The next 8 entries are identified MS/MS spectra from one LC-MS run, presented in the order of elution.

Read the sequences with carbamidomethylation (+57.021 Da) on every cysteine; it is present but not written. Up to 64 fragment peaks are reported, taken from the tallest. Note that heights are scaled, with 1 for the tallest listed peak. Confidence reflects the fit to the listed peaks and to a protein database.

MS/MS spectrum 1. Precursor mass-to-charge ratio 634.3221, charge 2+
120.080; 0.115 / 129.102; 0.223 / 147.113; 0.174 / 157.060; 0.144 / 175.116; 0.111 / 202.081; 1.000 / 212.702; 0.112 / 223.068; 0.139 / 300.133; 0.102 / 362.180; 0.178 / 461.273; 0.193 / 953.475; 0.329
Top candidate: SNIPYTMVGGTK 0.90
Explained intensity: 68%
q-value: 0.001
Protein's organism: Streptococcus pneumoniae
Order taken from the database: S1-N2, P4-M7, V8-T11
Fragment assignments:
120.080; 0.115 (?) / 129.102; 0.223 (y1-H2O) / 147.113; 0.174 (y1) / 157.060; 0.144 (?) / 175.116; 0.111 (?) / 202.081; 1.000 (b2) / 212.702; 0.112 (?) / 223.068; 0.139 (?) / 300.133; 0.102 (?) / 362.180; 0.178 (?) / 461.273; 0.193 (y5) / 953.475; 0.329 (y9)

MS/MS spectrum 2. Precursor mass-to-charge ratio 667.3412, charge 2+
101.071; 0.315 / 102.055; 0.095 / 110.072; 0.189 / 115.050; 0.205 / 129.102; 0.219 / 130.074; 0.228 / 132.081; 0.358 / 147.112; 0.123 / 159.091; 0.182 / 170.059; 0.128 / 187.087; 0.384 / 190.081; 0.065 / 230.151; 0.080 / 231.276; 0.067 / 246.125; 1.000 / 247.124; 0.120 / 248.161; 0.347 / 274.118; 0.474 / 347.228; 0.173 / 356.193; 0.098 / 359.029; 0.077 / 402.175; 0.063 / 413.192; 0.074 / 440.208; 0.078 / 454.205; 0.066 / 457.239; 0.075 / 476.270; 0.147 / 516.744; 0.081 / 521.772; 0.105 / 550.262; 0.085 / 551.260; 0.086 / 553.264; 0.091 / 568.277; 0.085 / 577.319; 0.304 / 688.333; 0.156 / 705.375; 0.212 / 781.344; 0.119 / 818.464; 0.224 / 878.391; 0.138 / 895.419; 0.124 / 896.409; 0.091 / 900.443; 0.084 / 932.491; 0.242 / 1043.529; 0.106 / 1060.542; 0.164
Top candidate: SWQNLQTEVTK 0.99
Explained intensity: 58%
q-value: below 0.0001
Protein's organism: Streptococcus pneumoniae
Order taken from the database: S1-W2
Fragment assignments:
101.071; 0.315 (immonium Q) / 102.055; 0.095 (immonium E) / 110.072; 0.189 (?) / 115.050; 0.205 (?) / 129.102; 0.219 (y1-H2O) / 130.074; 0.228 (?) / 132.081; 0.358 (?) / 147.112; 0.123 (y1) / 159.091; 0.182 (immonium W) / 170.059; 0.128 (?) / 187.087; 0.384 (?) / 190.081; 0.065 (?) / 230.151; 0.080 (y2-H2O) / 231.276; 0.067 (?) / 246.125; 1.000 (a2) / 247.124; 0.120 (?) / 248.161; 0.347 (y2) / 274.118; 0.474 (b2) / 347.228; 0.173 (y3) / 356.193; 0.098 (internal-QNL) / 359.029; 0.077 (?) / 402.175; 0.063 (b3) / 413.192; 0.074 (?) / 440.208; 0.078 (?) / 454.205; 0.066 (?) / 457.239; 0.075 (internal-NLQT) / 476.270; 0.147 (y4) / 516.744; 0.081 (?) / 521.772; 0.105 (y9-H2O++) / 550.262; 0.085 (?) / 551.260; 0.086 (?) / 553.264; 0.091 (?) / 568.277; 0.085 (?) / 577.319; 0.304 (y5) / 688.333; 0.156 (?) / 705.375; 0.212 (y6) / 781.344; 0.119 (?) / 818.464; 0.224 (y7) / 878.391; 0.138 (?) / 895.419; 0.124 (?) / 896.409; 0.091 (?) / 900.443; 0.084 (?) / 932.491; 0.242 (y8) / 1043.529; 0.106 (y9-NH3) / 1060.542; 0.164 (?)

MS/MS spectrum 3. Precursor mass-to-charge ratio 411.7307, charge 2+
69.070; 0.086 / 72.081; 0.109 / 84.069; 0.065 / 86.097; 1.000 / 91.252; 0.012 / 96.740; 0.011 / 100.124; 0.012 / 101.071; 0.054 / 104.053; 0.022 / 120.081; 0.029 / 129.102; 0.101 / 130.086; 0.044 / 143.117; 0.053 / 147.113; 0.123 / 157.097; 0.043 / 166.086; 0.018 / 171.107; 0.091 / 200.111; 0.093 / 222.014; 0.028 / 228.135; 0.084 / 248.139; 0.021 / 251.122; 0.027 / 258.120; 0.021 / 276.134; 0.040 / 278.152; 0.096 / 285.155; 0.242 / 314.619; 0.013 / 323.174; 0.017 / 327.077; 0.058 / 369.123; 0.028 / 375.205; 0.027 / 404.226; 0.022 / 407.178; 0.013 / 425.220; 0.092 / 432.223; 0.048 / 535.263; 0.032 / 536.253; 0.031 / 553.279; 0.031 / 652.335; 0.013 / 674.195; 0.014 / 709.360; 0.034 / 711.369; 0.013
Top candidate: IGVQFMK 0.99
Explained intensity: 77%
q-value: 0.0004
Protein's organism: Streptococcus pneumoniae
Order taken from the database: G2-V3
Fragment assignments:
69.070; 0.086 (?) / 72.081; 0.109 (immonium V) / 84.069; 0.065 (?) / 86.097; 1.000 (immonium L/I) / 91.252; 0.012 (?) / 96.740; 0.011 (?) / 100.124; 0.012 (?) / 101.071; 0.054 (immonium Q) / 104.053; 0.022 (immonium M) / 120.081; 0.029 (immonium F) / 129.102; 0.101 (y1-H2O) / 130.086; 0.044 (y1-NH3) / 143.117; 0.053 (a2) / 147.113; 0.123 (y1) / 157.097; 0.043 (internal-GV) / 166.086; 0.018 (?) / 171.107; 0.091 (?) / 200.111; 0.093 (?) / 222.014; 0.028 (?) / 228.135; 0.084 (internal-VQ) / 248.139; 0.021 (internal-QF-CO) / 251.122; 0.027 (?) / 258.120; 0.021 (?) / 276.134; 0.040 (internal-QF) / 278.152; 0.096 (y2) / 285.155; 0.242 (internal-GVQ) / 314.619; 0.013 (?) / 323.174; 0.017 (?) / 327.077; 0.058 (?) / 369.123; 0.028 (?) / 375.205; 0.027 (internal-VQF) / 404.226; 0.022 (?) / 407.178; 0.013 (?) / 425.220; 0.092 (y3) / 432.223; 0.048 (internal-GVQF) / 535.263; 0.032 (?) / 536.253; 0.031 (y4-NH3) / 553.279; 0.031 (y4) / 652.335; 0.013 (?) / 674.195; 0.014 (?) / 709.360; 0.034 (y6) / 711.369; 0.013 (?)

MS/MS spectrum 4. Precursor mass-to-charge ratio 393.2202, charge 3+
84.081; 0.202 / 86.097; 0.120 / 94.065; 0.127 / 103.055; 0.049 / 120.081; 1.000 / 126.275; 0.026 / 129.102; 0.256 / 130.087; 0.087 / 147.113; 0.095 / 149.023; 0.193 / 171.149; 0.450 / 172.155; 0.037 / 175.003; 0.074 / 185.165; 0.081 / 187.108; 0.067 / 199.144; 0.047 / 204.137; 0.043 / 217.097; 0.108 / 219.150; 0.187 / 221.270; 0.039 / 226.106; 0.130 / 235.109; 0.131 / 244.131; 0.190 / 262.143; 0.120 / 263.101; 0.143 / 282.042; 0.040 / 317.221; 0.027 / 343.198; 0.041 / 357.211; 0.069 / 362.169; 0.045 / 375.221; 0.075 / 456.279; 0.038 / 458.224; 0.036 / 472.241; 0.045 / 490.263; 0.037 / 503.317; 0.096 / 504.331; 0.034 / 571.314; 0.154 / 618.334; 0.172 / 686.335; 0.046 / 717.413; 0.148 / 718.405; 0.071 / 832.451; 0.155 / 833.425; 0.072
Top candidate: VVFDVDKIDK 0.99
Explained intensity: 70%
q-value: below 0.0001
Protein's organism: Streptococcus pneumoniae
Order taken from the database: none
Fragment assignments:
84.081; 0.202 (immonium K-NH3) / 86.097; 0.120 (immonium L/I) / 94.065; 0.127 (?) / 103.055; 0.049 (?) / 120.081; 1.000 (immonium F) / 126.275; 0.026 (?) / 129.102; 0.256 (y1-H2O) / 130.087; 0.087 (y1-NH3) / 147.113; 0.095 (y1) / 149.023; 0.193 (?) / 171.149; 0.450 (a2) / 172.155; 0.037 (?) / 175.003; 0.074 (?) / 185.165; 0.081 (?) / 187.108; 0.067 (?) / 199.144; 0.047 (b2) / 204.137; 0.043 (?) / 217.097; 0.108 (?) / 219.150; 0.187 (?) / 221.270; 0.039 (?) / 226.106; 0.130 (?) / 235.109; 0.131 (internal-FD-CO) / 244.131; 0.190 (y2-H2O) / 262.143; 0.120 (y2) / 263.101; 0.143 (internal-FD) / 282.042; 0.040 (?) / 317.221; 0.027 (?) / 343.198; 0.041 (internal-VDK) / 357.211; 0.069 (y3-H2O) / 362.169; 0.045 (internal-VFD) / 375.221; 0.075 (y3) / 456.279; 0.038 (internal-VDKI) / 458.224; 0.036 (internal-DVDK) / 472.241; 0.045 (internal-DKID) / 490.263; 0.037 (y8++) / 503.317; 0.096 (y4) / 504.331; 0.034 (?) / 571.314; 0.154 (?) / 618.334; 0.172 (y5) / 686.335; 0.046 (?) / 717.413; 0.148 (y6) / 718.405; 0.071 (?) / 832.451; 0.155 (y7) / 833.425; 0.072 (?)

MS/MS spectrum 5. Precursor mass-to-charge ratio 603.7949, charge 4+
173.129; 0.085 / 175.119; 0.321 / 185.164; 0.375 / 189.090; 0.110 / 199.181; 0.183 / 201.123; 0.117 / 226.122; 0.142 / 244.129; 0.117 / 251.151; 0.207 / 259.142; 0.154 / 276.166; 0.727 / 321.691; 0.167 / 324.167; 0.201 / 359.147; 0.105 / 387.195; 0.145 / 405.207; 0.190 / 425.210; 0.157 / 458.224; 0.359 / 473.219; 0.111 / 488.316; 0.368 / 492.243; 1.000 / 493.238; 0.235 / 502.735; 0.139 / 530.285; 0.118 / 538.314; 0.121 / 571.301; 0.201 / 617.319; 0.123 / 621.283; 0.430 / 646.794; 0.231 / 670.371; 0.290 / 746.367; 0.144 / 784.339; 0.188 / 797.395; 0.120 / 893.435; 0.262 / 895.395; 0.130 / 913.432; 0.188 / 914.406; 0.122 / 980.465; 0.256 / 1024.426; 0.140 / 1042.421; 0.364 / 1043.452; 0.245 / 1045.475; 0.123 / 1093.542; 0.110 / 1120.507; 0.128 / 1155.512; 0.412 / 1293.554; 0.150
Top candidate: LVKDDVYTSVHLEEYESETR 0.99
Explained intensity: 61%
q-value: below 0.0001
Protein's organism: Streptococcus pneumoniae
Order taken from the database: L1-D5, Y7-V10
Fragment assignments:
173.129; 0.085 (?) / 175.119; 0.321 (y1) / 185.164; 0.375 (a2) / 189.090; 0.110 (?) / 199.181; 0.183 (?) / 201.123; 0.117 (?) / 226.122; 0.142 (?) / 244.129; 0.117 (internal-KD) / 251.151; 0.207 (internal-HL) / 259.142; 0.154 (y2-NH3) / 276.166; 0.727 (y2) / 321.691; 0.167 (?) / 324.167; 0.201 (internal-SVH) / 359.147; 0.105 (?) / 387.195; 0.145 (y3-H2O) / 405.207; 0.190 (y3) / 425.210; 0.157 (internal-TSVH) / 458.224; 0.359 (internal-VKDD) / 473.219; 0.111 (?) / 488.316; 0.368 (?) / 492.243; 1.000 (y4) / 493.238; 0.235 (?) / 502.735; 0.139 (?) / 530.285; 0.118 (?) / 538.314; 0.121 (?) / 571.301; 0.201 (b5) / 617.319; 0.123 (?) / 621.283; 0.430 (y5) / 646.794; 0.231 (y10++) / 670.371; 0.290 (b6) / 746.367; 0.144 (?) / 784.339; 0.188 (y6) / 797.395; 0.120 (?) / 893.435; 0.262 (?) / 895.395; 0.130 (y7-H2O) / 913.432; 0.188 (?) / 914.406; 0.122 (?) / 980.465; 0.256 (?) / 1024.426; 0.140 (y8-H2O) / 1042.421; 0.364 (y8) / 1043.452; 0.245 (?) / 1045.475; 0.123 (?) / 1093.542; 0.110 (?) / 1120.507; 0.128 (?) / 1155.512; 0.412 (y9) / 1293.554; 0.150 (?)

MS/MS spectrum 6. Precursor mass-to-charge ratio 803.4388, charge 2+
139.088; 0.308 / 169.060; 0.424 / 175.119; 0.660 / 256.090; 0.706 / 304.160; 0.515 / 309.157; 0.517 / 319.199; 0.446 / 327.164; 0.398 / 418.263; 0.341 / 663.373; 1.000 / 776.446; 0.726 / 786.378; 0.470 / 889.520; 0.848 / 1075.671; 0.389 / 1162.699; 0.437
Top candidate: EGSVASSVLLSGTVTAK 0.90
Explained intensity: 55%
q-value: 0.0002
Protein's organism: Streptococcus pneumoniae
Order taken from the database: E1-V8, S11-T13, T15-K17
Fragment assignments:
139.088; 0.308 (?) / 169.060; 0.424 (b2-H2O) / 175.119; 0.660 (?) / 256.090; 0.706 (b3-H2O) / 304.160; 0.515 (?) / 309.157; 0.517 (?) / 319.199; 0.446 (y3) / 327.164; 0.398 (?) / 418.263; 0.341 (y4) / 663.373; 1.000 (y7) / 776.446; 0.726 (y8) / 786.378; 0.470 (?) / 889.520; 0.848 (y9) / 1075.671; 0.389 (?) / 1162.699; 0.437 (?)

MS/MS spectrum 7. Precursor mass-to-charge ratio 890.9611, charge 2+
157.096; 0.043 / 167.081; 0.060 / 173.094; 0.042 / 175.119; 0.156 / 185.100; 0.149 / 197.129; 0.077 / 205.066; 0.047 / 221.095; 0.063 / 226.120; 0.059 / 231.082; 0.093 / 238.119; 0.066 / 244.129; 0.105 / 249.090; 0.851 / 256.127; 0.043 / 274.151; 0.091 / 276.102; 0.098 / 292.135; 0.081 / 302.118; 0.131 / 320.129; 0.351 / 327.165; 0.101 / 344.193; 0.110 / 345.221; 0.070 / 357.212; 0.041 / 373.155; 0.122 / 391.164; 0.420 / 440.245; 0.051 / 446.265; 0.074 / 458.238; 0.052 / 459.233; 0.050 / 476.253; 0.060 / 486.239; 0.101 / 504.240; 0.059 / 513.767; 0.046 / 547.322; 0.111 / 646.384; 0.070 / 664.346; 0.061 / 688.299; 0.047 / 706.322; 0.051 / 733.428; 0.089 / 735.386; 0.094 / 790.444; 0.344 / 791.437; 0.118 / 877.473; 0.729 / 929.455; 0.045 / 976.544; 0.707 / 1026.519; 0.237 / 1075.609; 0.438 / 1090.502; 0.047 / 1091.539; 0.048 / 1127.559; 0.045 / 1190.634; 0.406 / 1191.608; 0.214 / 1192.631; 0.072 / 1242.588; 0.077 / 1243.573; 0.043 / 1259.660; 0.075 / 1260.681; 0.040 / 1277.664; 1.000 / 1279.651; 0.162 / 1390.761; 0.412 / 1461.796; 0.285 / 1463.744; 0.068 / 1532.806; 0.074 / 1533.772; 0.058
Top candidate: M(ox)TAALSDVVSGSVTTAVR 0.99
Explained intensity: 77%
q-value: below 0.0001
Protein's organism: Streptococcus pneumoniae
Order taken from the database: M1-T2, A16-V17
Fragment assignments:
157.096; 0.043 (?) / 167.081; 0.060 (?) / 173.094; 0.042 (internal-TA) / 175.119; 0.156 (y1) / 185.100; 0.149 (?) / 197.129; 0.077 (?) / 205.066; 0.047 (?) / 221.095; 0.063 (a2) / 226.120; 0.059 (internal-TAA-H2O) / 231.082; 0.093 (b2-H2O) / 238.119; 0.066 (?) / 244.129; 0.105 (internal-TAA) / 249.090; 0.851 (b2) / 256.127; 0.043 (b3-CH4SO) / 274.151; 0.091 (?) / 276.102; 0.098 (?) / 292.135; 0.081 (a3) / 302.118; 0.131 (b3-H2O) / 320.129; 0.351 (b3) / 327.165; 0.101 (b4-CH4SO) / 344.193; 0.110 (?) / 345.221; 0.070 (y3) / 357.212; 0.041 (internal-TAAL) / 373.155; 0.122 (b4-H2O) / 391.164; 0.420 (b4) / 440.245; 0.051 (?) / 446.265; 0.074 (y4) / 458.238; 0.052 (?) / 459.233; 0.050 (?) / 476.253; 0.060 (a5) / 486.239; 0.101 (b5-H2O) / 504.240; 0.059 (b5) / 513.767; 0.046 (?) / 547.322; 0.111 (y5) / 646.384; 0.070 (y6) / 664.346; 0.061 (?) / 688.299; 0.047 (b7-H2O) / 706.322; 0.051 (b7) / 733.428; 0.089 (y7) / 735.386; 0.094 (?) / 790.444; 0.344 (y8) / 791.437; 0.118 (?) / 877.473; 0.729 (y9) / 929.455; 0.045 (?) / 976.544; 0.707 (y10) / 1026.519; 0.237 (?) / 1075.609; 0.438 (y11) / 1090.502; 0.047 (?) / 1091.539; 0.048 (?) / 1127.559; 0.045 (?) / 1190.634; 0.406 (y12) / 1191.608; 0.214 (?) / 1192.631; 0.072 (?) / 1242.588; 0.077 (?) / 1243.573; 0.043 (?) / 1259.660; 0.075 (y13-H2O) / 1260.681; 0.040 (?) / 1277.664; 1.000 (y13) / 1279.651; 0.162 (?) / 1390.761; 0.412 (y14) / 1461.796; 0.285 (y15) / 1463.744; 0.068 (?) / 1532.806; 0.074 (y16) / 1533.772; 0.058 (?)

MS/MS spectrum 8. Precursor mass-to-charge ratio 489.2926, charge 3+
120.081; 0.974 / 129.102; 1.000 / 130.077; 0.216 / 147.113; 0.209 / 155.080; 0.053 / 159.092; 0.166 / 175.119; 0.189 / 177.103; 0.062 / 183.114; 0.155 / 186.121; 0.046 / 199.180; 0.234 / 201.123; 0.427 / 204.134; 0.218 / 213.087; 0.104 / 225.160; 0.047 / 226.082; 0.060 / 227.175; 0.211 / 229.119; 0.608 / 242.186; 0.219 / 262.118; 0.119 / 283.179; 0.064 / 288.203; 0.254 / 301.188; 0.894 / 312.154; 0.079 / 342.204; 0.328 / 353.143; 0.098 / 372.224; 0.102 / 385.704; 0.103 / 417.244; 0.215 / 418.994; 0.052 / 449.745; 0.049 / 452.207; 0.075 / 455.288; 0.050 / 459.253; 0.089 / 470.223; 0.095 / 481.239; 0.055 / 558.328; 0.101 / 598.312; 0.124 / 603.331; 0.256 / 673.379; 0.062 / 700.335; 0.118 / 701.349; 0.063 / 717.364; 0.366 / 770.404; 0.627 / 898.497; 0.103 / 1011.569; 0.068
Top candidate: IDLLLKPDVSAPGK 0.99
Explained intensity: 61%
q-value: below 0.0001
Protein's organism: Streptococcus pneumoniae
Order taken from the database: I1-D2, P7-D8
Fragment assignments:
120.081; 0.974 (?) / 129.102; 1.000 (y1-H2O) / 130.077; 0.216 (?) / 147.113; 0.209 (y1) / 155.080; 0.053 (internal-PG) / 159.092; 0.166 (?) / 175.119; 0.189 (?) / 177.103; 0.062 (?) / 183.114; 0.155 (?) / 186.121; 0.046 (?) / 199.180; 0.234 (internal-LL-CO) / 201.123; 0.427 (a2) / 204.134; 0.218 (y2) / 213.087; 0.104 (internal-PD) / 225.160; 0.047 (?) / 226.082; 0.060 (?) / 227.175; 0.211 (internal-LL) / 229.119; 0.608 (b2) / 242.186; 0.219 (internal-LK) / 262.118; 0.119 (?) / 283.179; 0.064 (?) / 288.203; 0.254 (?) / 301.188; 0.894 (y3) / 312.154; 0.079 (internal-PDV) / 342.204; 0.328 (b3) / 353.143; 0.098 (?) / 372.224; 0.102 (y4) / 385.704; 0.103 (y8++) / 417.244; 0.215 (?) / 418.994; 0.052 (?) / 449.745; 0.049 (y9++) / 452.207; 0.075 (?) / 455.288; 0.050 (b4) / 459.253; 0.089 (y5) / 470.223; 0.095 (internal-PDVSA) / 481.239; 0.055 (?) / 558.328; 0.101 (y6) / 598.312; 0.124 (?) / 603.331; 0.256 (?) / 673.379; 0.062 (?) / 700.335; 0.118 (?) / 701.349; 0.063 (?) / 717.364; 0.366 (?) / 770.404; 0.627 (y8) / 898.497; 0.103 (y9) / 1011.569; 0.068 (y10)

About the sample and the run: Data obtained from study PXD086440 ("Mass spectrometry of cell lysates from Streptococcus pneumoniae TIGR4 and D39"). Organisms in this study: Streptococcus pneumoniae TIGR4 and Streptococcus pneumoniae D39. The sample: strain: TIGR4; genotype: wild type; material: cell lysate; extract: size-exclusion fractions 4-5, >10 kDa, SDS-PAGE band. Cleavage enzyme: trypsin. Tandem mass spectra were obtained on Q Exactive HF.